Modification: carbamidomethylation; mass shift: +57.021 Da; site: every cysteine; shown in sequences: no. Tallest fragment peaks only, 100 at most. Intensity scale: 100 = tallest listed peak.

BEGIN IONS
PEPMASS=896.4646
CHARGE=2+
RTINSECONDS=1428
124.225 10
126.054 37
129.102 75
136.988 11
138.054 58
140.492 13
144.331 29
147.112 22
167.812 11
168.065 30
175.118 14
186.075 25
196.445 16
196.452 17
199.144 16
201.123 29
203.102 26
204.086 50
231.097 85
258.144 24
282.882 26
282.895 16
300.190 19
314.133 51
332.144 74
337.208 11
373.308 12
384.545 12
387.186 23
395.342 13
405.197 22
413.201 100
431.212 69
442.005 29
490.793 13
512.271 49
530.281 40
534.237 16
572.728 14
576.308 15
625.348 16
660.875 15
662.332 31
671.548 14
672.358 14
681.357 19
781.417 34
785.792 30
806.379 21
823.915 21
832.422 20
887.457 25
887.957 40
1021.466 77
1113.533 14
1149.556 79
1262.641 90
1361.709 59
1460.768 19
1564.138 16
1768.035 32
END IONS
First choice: TETVVIKTEEKEEEK, very strong
Monoisotopic mass: 1790.9149 Da
Taxon: Sparus aurata
Neutral mass: 1790.915 Da
Residues whose order the peaks leave open: T1-E2, T8-E10
Peak annotations: 147.112 is y1+, 405.197 is y3+, 534.237 is y4+, 662.332 is y5+, 1021.466 is y8+, 1149.556 is y9+, 1262.641 is y10+, 1361.709 is y11+, 681.357 is y11++, 1460.768 is y12+, 781.417 is y13++, 231.097 is b2+, 332.144 is b3+, 431.212 is b4+, 530.281 is b5+, 129.102 is y1-H2O+, 258.144 is y2-H2O+, 387.186 is y3-H2O+, 672.358 is y11-H2O++, 314.133 is b3-H2O+, 413.201 is b4-H2O+, 512.271 is b5-H2O+, 625.348 is b6-H2O+, 203.102 is a2+, 887.457 is parent-H2O++, 199.144 is VV internal, 201.123 is TV internal, 300.190 is TVV internal, 887.957 is parent-H2O++ isotope

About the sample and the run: The analysed material came from Sparus aurata. Conditions of this sample: material: skin mucus; treatment: hypoxia. The peptides come from proteins digested with trypsin. Mass spectrometer used: Q Exactive.